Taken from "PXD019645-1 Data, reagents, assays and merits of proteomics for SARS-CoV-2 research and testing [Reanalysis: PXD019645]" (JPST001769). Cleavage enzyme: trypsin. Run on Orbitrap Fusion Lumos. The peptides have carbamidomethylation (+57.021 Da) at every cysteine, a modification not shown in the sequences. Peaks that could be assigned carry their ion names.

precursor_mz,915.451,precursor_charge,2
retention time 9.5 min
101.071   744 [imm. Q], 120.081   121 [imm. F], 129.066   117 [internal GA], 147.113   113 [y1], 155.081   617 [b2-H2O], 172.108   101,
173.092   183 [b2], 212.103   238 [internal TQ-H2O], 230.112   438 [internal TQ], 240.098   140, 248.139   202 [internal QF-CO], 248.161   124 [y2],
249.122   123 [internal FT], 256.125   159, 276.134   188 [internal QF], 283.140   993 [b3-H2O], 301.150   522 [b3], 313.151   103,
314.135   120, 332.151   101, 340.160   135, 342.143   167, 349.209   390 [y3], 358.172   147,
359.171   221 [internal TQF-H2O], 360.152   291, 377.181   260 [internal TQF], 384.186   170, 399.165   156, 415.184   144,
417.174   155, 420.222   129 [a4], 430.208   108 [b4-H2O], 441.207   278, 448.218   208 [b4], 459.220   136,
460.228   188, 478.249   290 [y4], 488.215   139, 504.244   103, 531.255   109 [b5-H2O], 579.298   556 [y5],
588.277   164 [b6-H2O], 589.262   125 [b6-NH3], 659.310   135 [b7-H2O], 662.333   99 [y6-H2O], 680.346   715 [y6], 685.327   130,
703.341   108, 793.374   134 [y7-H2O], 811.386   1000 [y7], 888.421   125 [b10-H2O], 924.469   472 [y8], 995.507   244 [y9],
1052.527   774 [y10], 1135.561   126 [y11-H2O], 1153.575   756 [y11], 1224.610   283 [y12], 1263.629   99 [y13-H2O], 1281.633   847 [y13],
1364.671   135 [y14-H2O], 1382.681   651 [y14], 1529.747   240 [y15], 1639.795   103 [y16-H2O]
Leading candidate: ATQFTGATGAIMTTETTK - 0.99
Modified residues: none; Calculated monoisotopic mass: 1828.8877 Da; Share of listed intensity explained: 82%; Bonds covered: 16 of 17; Stretches of unproven order: A1-T2